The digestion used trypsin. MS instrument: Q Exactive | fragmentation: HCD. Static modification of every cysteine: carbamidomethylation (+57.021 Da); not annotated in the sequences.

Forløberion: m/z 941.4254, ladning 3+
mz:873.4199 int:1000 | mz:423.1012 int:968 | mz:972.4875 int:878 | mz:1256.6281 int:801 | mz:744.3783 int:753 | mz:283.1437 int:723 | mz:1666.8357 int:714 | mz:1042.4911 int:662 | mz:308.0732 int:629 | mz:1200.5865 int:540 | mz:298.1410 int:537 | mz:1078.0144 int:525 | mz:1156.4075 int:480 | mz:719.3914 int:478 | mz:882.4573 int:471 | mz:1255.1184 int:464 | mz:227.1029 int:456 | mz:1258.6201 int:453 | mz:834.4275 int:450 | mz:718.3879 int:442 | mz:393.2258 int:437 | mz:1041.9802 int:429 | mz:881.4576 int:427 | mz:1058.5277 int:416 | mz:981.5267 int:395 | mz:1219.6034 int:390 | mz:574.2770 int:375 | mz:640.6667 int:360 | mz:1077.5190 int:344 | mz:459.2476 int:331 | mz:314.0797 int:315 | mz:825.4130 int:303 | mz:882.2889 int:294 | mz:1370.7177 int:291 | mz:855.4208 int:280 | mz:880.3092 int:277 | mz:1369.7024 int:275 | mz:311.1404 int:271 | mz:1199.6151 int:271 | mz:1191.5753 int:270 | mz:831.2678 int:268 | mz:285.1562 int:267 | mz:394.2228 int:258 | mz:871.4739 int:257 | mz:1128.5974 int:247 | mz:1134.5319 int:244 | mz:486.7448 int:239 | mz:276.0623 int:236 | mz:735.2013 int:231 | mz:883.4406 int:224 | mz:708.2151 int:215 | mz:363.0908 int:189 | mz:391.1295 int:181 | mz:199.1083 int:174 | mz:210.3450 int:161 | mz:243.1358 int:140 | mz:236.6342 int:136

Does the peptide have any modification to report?
Yes, modified as follows: oxidation on M1.

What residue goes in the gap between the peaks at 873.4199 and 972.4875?
The gap amounts to 99.0676; the matching residue is valine (V) at residue mass 99.0684.

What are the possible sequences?
M(+15.99)CDPGMTAFEPEALGNLVEGLDFHR 99%

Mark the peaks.
459.2476 [y3], 574.2770 [y4], 744.3783 [y6], 873.4199 [y7], 972.4875 [y8], 486.7448 [y8(2+)], 1199.6151 [y10], 1256.6281 [y11], 1369.7024 [y12], 1666.8357 [y15], 1200.5865 [y22(2+)], 308.0732 [b2], 423.1012 [b3], 708.2151 [b6], 880.3092 [b8], 1156.4075 [b10], 855.4208 [y7-H2O], 825.4130 [y15-NH3(2+)], 1191.5753 [y22-H2O(2+)], 199.1083 [internal EP-CO], 227.1029 [internal EP], 276.0623 [internal CD], 285.1562 [internal LGN], 298.1410 [internal PEA], 1370.7177 [y12 M+1]

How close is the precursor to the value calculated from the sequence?
The expected m/z is 941.4243, making the error +1.2 ppm.

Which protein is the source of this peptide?
Calcium/calmodulin-dependent protein kinase type II subunit alpha (Camk2a, P11798), residues 372 to 396.